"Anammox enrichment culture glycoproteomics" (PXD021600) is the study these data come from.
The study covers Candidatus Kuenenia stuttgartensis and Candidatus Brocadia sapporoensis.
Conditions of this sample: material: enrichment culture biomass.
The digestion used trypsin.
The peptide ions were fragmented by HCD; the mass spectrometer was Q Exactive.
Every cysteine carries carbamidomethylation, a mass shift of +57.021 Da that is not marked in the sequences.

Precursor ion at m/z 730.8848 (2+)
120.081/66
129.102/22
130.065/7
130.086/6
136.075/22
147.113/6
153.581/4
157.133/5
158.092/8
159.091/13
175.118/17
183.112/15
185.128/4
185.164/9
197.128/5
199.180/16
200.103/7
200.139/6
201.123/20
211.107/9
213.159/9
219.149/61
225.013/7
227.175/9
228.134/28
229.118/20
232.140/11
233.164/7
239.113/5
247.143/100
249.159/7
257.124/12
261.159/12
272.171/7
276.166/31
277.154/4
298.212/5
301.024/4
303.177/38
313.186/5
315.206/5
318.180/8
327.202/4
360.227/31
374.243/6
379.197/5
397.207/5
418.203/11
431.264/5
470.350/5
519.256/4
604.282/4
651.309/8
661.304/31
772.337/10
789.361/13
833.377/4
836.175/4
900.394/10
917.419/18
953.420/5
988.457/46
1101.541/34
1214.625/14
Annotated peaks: 175.118: y1 +R, 232.140: y2 +G, 303.177: y3 +A, 418.203: y4 +D, 604.282: y5 +W, 661.304: y6 +G, 789.361: y7 +Q, 917.419: y8 +Q, 988.457: y9 +A, 1101.541: y10 +L, 1214.625: y11 +L, 247.143: b2 +VF, 360.227: b3 +L, 158.092: y1-17, 772.337: y7-17, 900.394: y8-17, 219.149: a2, 157.133: internal LA-28, 185.128: internal LA, 199.180: internal LL-28, 200.103: internal AQ, 227.175: internal LL, 233.164: internal FL-28, 257.124: internal QQ, 261.159: internal FL, 298.212: internal LLA, 313.186: internal LAQ, 374.243: internal FLL, 120.081: immonium F, 159.091: immonium W
Best match: VFLLAQQGWDAGR (prob. 99%)
Modifications: none
Formula: C67H101N19O18
Theoretical neutral mass: 1459.7572 Da
Bonds covered: 11 of 12
Observed mass: 1459.755 Da
Residues the ladder does not order: V1-F2